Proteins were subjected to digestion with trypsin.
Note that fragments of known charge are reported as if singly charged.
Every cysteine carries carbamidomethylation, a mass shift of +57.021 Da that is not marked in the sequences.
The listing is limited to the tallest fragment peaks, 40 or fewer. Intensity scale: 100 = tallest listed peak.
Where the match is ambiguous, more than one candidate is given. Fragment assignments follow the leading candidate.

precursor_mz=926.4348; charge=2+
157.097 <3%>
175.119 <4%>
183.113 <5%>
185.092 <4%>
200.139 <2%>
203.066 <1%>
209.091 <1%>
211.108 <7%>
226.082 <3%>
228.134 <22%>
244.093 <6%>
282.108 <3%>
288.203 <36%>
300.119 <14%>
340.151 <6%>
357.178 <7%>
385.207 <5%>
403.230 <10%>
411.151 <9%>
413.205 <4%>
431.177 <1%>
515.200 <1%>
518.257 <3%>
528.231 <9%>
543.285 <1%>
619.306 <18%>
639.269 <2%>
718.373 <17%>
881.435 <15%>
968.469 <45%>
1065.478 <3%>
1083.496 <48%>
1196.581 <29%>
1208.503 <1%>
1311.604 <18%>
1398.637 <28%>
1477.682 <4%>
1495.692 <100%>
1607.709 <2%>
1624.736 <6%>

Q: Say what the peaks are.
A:
mz,ion
1495.692,y13
1083.496,y9
968.469,y8
288.203,y2
1196.581,y10
1398.637,y12
228.134,b2
619.306,y5
1311.604,y11
718.373,y6
881.435,y7
300.119,internal PSD
403.230,y3
528.231,internal PSDLD
357.178,b3
211.108,b2-NH3
1624.736,y14
340.151,b3-NH3
244.093,internal NE
1477.682,y13-H2O
175.119,y1
413.205,internal PSDL
185.092,internal PS
226.082,internal NE-H2O
157.097,internal PS-CO
518.257,y4
282.108,internal PSD-H2O
1065.478,y9-H2O
1607.709,y14-NH3
200.139,a2
639.269,b6-NH3
431.177,internal SDLD
203.066,internal SD

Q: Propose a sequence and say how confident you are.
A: LNEPSDLDSYVTDDLR (confidence 0.99)

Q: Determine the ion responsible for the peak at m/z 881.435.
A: The signal at m/z 881.435 is annotated y7: the last 7 residues (YVTDDLR), charge 1+.

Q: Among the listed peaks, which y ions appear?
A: y1, y2, y3, y4, y5, y6, y7, y8, y9, y10, y11, y12, y13 and y14.

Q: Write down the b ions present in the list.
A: b2 and b3.